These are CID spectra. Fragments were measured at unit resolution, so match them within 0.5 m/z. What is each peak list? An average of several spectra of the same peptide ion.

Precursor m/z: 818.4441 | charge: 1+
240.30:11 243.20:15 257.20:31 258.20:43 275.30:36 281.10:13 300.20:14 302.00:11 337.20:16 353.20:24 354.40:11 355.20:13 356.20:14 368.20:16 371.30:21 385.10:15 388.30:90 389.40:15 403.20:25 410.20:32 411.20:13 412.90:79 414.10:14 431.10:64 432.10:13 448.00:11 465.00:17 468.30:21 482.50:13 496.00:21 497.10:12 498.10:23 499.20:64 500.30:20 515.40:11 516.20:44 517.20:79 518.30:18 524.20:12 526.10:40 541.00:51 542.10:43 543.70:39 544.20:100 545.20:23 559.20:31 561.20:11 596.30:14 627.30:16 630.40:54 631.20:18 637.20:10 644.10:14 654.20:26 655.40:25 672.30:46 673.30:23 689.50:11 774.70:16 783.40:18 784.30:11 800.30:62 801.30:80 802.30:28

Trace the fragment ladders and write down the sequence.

The precursor ion at m/z 818.4441 carries charge 1+, so its neutral mass is 817.437 Da.

For the y series, read from the C-terminus and start from water plus a proton (19.018):
y2 275.30: +256.28 = a gap consistent with K/Q + K/Q
y3 388.30: +113.00 = L/I
y4 517.20: +128.90 = E
y5 630.40: +113.20 = L/I
Gap from the last y ion to MH+: 188.04 = a mass that would fit G + M, or S + T

b fragments, read from the N-terminus, starting with one proton (1.007):
b ion 431.10: +430.09 = a gap of unknown composition
b ion 544.20: +113.10 = L/I
b ion 672.30: +128.10 = K/Q
What is left from the last b ion to MH+ less water: 128.13 = K/Q

Combined: {188.04}LEL(K/Q)(K/Q). These steps give only the mass of each gap. I and L are not distinguished.

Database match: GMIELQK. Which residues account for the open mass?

188.04 Da is GM, whose residues add up to 188.062.
The peptide's calculated mass is 817.437 Da.

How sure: very high
Explained peaks: y2-H2O (257.20), y2-NH3 (258.20), y2 (275.30), y3 (388.30), y3 M+1 (389.40), a4 (403.20), b4 (431.10), b4 M+1 (432.10), a5 (516.20), y4 (517.20), y4 M+1 (518.30), b5-H2O (526.10), b5 (544.20), b5 M+1 (545.20), y5 (630.40), b6-H2O (654.20), b6 (672.30), b6 M+1 (673.30), p-H2O (800.30)